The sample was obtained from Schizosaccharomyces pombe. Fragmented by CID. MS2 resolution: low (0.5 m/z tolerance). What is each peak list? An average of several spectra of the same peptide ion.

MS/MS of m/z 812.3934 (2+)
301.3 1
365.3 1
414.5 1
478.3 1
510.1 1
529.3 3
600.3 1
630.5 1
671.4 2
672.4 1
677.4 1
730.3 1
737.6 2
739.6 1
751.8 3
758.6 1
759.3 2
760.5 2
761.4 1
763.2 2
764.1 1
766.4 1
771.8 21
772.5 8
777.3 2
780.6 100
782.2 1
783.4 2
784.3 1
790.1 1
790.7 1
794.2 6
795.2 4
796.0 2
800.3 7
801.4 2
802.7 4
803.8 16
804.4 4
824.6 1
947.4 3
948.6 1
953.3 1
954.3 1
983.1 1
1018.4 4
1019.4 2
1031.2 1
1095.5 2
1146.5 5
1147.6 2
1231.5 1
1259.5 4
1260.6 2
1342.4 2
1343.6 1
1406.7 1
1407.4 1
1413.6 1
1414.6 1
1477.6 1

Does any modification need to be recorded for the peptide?
Yes - oxidation on M12.

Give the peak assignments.
529.3 is b4; 671.4 is b6; 800.3 is b7; 947.4 is b8; 1018.4 is b9; 1146.5 is b10; 1259.5 is b11; 783.4 is b7-NH3; 672.4 is b6 isotope; 784.3 is b7-NH3 isotope; 801.4 is b7 isotope; 948.6 is b8 isotope; 1019.4 is b9 isotope; 1147.6 is b10 isotope; 1260.6 is b11 isotope

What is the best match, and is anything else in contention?
NREEAAEFAQLM(+15.99)AK, 0.99

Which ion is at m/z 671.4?
The ion at m/z 671.4 is b6, corresponding to the first 6 residues (NREEAA), charge 1+.

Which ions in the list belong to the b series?
b4, b6, b7, b8, b9, b10 and b11.

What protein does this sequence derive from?
Small ribosomal subunit protein eS6B (rps602, Q9C0Z7), residues 204 to 217; the same sequence is also encoded elsewhere (other genes: 1).